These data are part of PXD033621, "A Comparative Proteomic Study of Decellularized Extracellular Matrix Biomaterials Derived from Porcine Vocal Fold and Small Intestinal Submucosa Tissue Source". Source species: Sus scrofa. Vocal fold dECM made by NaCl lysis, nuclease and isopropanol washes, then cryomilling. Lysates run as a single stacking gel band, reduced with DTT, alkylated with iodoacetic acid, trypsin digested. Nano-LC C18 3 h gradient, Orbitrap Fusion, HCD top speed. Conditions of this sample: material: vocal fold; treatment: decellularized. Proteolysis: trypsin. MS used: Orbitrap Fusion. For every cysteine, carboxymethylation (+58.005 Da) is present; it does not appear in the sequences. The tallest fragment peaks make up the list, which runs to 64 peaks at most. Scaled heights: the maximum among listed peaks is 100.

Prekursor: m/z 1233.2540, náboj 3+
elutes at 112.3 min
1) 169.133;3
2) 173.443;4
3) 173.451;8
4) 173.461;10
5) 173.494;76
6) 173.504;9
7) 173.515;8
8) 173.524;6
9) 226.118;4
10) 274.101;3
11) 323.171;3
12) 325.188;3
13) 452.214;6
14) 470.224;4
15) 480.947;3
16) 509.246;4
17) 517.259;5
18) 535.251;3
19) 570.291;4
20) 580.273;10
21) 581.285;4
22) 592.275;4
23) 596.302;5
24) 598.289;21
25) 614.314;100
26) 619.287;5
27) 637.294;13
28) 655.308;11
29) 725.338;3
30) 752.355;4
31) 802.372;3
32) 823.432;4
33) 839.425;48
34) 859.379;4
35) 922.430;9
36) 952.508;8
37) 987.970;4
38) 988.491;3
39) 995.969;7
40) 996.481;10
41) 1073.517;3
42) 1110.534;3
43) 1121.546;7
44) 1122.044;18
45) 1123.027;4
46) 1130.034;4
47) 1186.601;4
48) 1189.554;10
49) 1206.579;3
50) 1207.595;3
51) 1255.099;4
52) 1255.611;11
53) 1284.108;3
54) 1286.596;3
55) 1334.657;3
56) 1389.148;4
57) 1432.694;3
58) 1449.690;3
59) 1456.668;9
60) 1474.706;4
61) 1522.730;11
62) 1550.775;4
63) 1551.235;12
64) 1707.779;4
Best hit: TGDAGPVGPP(ox)GPP(ox)GPP(ox)GPPGPPSGGFDFSFLPQPP(ox)QEK 0.35; something else 0.65
Neutral mass: 3696.740 Da
Peak identities: int(PQ) 226.118; b3 274.101; int(PQP) 323.171; int(AGPV) 325.188; y4 517.259; int(PP(ox)GPP(ox)G) 535.251; a7 570.291; b7-18 580.273; y5-18 596.302; b7 598.289; y5 614.314; b8-18 637.294; b8 655.308; y6-17 725.338; b9 752.355; y7 839.425; b11 922.430; y8 952.508; y18^2 995.969; y21^2 1121.546; y21^2+i 1122.044; y10 1186.601; b14 1189.554; y23^2 1206.579; y24^2 1255.099; y24^2+i 1255.611; b15 1286.596; b17 1456.668; b20 1707.779